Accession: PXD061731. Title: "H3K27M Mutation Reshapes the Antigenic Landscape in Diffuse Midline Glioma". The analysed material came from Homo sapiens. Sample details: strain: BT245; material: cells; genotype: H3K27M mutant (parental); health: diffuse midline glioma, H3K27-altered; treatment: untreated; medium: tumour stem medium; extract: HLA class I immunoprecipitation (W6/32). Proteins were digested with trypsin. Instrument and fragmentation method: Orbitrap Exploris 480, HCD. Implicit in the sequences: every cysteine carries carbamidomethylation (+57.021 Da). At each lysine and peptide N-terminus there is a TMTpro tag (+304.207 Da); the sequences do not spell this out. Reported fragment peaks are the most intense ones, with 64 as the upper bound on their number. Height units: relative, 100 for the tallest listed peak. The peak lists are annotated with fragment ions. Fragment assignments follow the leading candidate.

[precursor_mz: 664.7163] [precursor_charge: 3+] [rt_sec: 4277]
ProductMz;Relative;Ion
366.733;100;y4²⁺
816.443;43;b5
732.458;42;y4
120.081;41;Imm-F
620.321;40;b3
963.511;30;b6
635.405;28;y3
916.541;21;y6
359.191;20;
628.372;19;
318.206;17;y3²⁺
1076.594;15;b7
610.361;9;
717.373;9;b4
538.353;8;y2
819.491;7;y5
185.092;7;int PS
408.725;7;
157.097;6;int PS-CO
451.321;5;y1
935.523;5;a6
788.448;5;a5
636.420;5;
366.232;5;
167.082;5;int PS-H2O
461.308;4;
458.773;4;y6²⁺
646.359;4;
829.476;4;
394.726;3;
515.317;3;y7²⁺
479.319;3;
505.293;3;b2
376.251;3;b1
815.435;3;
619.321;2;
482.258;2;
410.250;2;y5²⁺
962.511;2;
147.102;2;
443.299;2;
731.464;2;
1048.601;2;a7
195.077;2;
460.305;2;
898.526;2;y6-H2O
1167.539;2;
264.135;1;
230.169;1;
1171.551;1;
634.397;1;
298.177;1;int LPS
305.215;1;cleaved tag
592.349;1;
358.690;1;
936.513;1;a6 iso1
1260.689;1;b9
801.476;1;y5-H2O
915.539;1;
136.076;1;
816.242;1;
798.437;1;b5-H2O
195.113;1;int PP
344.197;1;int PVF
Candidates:
1. AEDPVFLPSPPSK 0.99
Modified residues: only the fixed ones
Calculated mass: 1991.1225 Da
Error: +2.3 ppm
Bond coverage: 12 of 12
Protein's organism: Homo sapiens
Observed mass: 1991.127 Da